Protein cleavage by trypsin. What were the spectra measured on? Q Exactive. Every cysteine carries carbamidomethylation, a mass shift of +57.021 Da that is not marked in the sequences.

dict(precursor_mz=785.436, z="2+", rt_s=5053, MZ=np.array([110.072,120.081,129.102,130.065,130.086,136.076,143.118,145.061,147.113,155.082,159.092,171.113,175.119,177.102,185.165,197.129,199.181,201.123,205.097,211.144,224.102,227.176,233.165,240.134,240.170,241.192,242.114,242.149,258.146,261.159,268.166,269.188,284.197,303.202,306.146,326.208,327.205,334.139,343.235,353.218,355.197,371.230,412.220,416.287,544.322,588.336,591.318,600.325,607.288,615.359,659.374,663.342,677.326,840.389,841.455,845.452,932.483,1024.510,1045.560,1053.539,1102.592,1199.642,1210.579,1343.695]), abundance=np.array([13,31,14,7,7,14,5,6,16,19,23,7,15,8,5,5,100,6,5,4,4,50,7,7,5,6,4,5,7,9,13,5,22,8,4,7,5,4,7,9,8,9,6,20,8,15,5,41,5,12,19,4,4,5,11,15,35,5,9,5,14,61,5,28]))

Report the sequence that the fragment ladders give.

The precursor is at m/z 785.436, its charge is 2+, and its neutral mass is 1568.857 Da.

From a start of water plus a proton (19.018), the y ions read from the C-terminal end:
y1 147.113: +128.095 = K
y(n) 303.202: +156.089 = a gap (could be R, or G + V, in either order)
y(n) 416.287: +113.085 = L/I
y(n) 588.336: +172.049 = a gap (could be D + G, in either order)
y(n) 659.374: +71.038 = A
y(n) 845.452: +186.078 = W
y(n) 932.483: +87.031 = S
y(n) 1045.560: +113.077 = L/I
y(n) 1102.592: +57.032 = G
y(n) 1199.642: +97.050 = P
y(n) 1343.695: +144.053 = a gap (could be G + S, in either order)
Mass difference, last y ion to MH+: 226.17 = possibly L/I + L/I

b series read N-terminus first; origin at a proton (1.007):
b2 227.176: +226.169 = possibly L/I + L/I
b3 284.197: +57.021 = G
b4 371.230: +87.033 = S

Reading, N- to C-terminus: <226.169>GSPGLSWA<172.049>L<156.089>K (unresolved stretches are given as masses). I and L are not distinguished.

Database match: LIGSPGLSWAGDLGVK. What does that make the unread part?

226.169 Da is LI, whose residues add up to 226.168.
172.049 Da is GD, whose residues add up to 172.048.
156.089 Da is GV, whose residues add up to 156.090.
Its calculated mass is 1568.856 Da, and the precursor gives 1568.857.

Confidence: 0.99
Fragment assignments:
- 147.113: y1
- 303.202: y3
- 416.287: y4
- 588.336: y6
- 659.374: y7
- 845.452: y8
- 932.483: y9
- 1045.560: y10
- 1102.592: y11
- 1199.642: y12
- 600.325: y12^2
- 1343.695: y14
- 227.176: b2
- 284.197: b3
- 371.230: b4
- 129.102: y1-H2O
- 130.086: y1-NH3
- 591.318: y12-H2O^2
- 663.342: y14-H2O^2
- 353.218: b4-H2O
- 199.181: a2
- 343.235: a4
- 143.118: internal-IG-CO
- 145.061: internal-GS
- 155.082: internal-PG
- 171.113: internal-IG
- 201.123: internal-LS
- 224.102: internal-GSP-H2O
- 240.134: internal-IGS-H2O
- 242.114: internal-GSP
- 258.146: internal-IGS
- 268.166: internal-PGL
- 355.197: internal-IGSP
- 159.092: immonium W
Another precursor seems to contribute: FIVADAIYPEFER (2+), giving y1 175.119, b2 261.159, y5 677.326, y6 840.389, y8 1024.510, y10 1210.579